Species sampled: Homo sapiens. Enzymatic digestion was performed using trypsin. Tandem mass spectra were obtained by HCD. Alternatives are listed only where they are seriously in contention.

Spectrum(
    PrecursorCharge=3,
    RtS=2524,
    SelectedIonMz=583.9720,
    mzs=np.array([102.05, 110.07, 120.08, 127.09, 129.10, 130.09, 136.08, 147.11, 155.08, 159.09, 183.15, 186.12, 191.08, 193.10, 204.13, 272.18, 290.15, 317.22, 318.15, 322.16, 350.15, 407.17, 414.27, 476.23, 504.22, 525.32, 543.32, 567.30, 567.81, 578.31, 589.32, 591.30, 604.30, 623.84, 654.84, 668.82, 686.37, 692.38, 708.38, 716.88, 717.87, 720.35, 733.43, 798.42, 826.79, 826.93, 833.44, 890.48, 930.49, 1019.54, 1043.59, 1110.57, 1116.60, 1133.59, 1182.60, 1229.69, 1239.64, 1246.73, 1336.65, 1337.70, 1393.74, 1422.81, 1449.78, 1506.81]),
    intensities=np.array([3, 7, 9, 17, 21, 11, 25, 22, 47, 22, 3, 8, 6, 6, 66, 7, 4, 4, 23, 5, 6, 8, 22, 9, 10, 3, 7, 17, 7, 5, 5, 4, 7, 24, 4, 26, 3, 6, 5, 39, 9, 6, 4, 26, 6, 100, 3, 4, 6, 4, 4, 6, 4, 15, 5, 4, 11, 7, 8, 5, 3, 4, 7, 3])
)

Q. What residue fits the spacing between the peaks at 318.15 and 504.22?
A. With a residue mass of 186.08, tryptophan (W) matches the gap of 186.07.

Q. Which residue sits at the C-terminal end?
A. K = lysine.

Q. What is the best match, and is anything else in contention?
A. PGYWIGVRYDEPLGK 99%

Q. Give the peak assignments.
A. [(102.05, "E immonium"), (127.09, "a2"), (129.10, "y1-H2O"), (130.09, "y1-NH3"), (136.08, "Y immonium"), (147.11, "y1"), (155.08, "b2"), (159.09, "W immonium"), (186.12, "y2-H2O"), (204.13, "y2"), (290.15, "a3"), (317.22, "y3"), (318.15, "b3"), (322.16, "internal YW-CO"), (350.15, "internal YW"), (407.17, "internal GYW"), (414.27, "y4"), (476.23, "a4"), (504.22, "b4"), (567.30, "y10^2"), (604.30, "b10^2"), (623.84, "y11^2"), (668.82, "b11^2"), (716.88, "y12^2"), (798.42, "y13^2"), (826.93, "y14^2"), (1133.59, "y10")]